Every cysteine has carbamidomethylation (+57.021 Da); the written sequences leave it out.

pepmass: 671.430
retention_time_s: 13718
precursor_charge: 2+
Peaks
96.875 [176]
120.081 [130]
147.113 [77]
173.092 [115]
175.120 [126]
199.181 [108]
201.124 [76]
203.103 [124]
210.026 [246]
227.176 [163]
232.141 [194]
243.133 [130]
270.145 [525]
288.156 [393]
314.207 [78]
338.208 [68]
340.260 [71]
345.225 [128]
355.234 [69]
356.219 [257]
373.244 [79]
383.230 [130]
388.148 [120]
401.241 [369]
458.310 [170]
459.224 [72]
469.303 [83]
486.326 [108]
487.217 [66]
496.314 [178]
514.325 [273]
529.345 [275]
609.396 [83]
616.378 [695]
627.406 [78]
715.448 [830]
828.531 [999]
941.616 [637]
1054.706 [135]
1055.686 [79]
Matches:
#1 SSLLLLVSALIGR | 99%
Mods: none
Monoisotopic mass: 1340.8391 Da
Intensity explained: 80%
Bonds covered: 10 of 12
Residues the ladder does not order: S1-L3
Ions assigned:
175.120 → y1
232.141 → y2
345.225 → y3
458.310 → y4
529.345 → y5
616.378 → y6
715.448 → y7
828.531 → y8
941.616 → y9
1054.706 → y10
288.156 → b3
401.241 → b4
514.325 → b5
627.406 → b6
270.145 → b3-H2O
383.230 → b4-H2O
496.314 → b5-H2O
609.396 → b6-H2O
373.244 → a4
486.326 → a5
199.181 → int. LL-CO
201.124 → int. SL
227.176 → int. LL
314.207 → int. SLL
340.260 → int. LLL
355.234 → int. ALIG

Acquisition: Conditions of this sample: organism: Synechococcus; treatment: cyanophage infection. Digestion enzyme: trypsin. Peptides were fragmented with HCD and the spectra were recorded on Q Exactive.